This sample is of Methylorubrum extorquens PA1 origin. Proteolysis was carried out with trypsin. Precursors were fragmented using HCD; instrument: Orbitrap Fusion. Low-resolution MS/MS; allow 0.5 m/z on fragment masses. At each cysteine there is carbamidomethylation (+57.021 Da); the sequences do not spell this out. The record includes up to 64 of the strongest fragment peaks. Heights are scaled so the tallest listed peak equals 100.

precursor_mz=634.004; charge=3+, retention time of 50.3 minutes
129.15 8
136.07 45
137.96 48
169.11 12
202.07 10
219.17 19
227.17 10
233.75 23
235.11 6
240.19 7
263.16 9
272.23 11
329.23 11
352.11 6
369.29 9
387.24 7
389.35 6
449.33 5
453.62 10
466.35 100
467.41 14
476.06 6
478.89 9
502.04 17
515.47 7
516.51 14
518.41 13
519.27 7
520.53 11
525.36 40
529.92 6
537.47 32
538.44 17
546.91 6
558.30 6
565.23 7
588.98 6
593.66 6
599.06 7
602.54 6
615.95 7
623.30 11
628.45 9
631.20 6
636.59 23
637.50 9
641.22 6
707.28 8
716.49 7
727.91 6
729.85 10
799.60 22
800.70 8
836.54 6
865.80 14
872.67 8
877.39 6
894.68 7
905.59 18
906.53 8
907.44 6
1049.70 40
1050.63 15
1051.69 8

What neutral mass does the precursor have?
It comes to 1898.990 Da, via (m/z − 1.00728) × 3.

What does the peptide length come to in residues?
16 residues.

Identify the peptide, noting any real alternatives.
RVYVEEEPVYVAPPPR
Probability correct: 99%

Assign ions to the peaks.
272.23 is y2 | 369.29 is y3 | 466.35 is y4 | 233.75 is y4++ | 537.47 is y5 | 636.59 is y6 | 799.60 is y7 | 872.67 is y15++ | 518.41 is b4 | 905.59 is b7 | 453.62 is b7++ | 502.04 is b8++ | 628.45 is precursor-H2O+++ | 136.07 is imm. Y | 467.41 is y4 M+1 | 637.50 is y6 M+1 | 800.70 is y7 M+1 | 906.53 is b7 M+1

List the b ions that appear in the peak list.
b4, b7 and b8.

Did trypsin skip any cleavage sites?
The peptide has 1, after R1.

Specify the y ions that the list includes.
y2, y3, y4, y5, y6, y7 and y15.

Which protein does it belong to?
Transmembrane protein (KEC54_18155, A0A1P8QRZ0), residues 71 to 86 (shared; other genes: 1).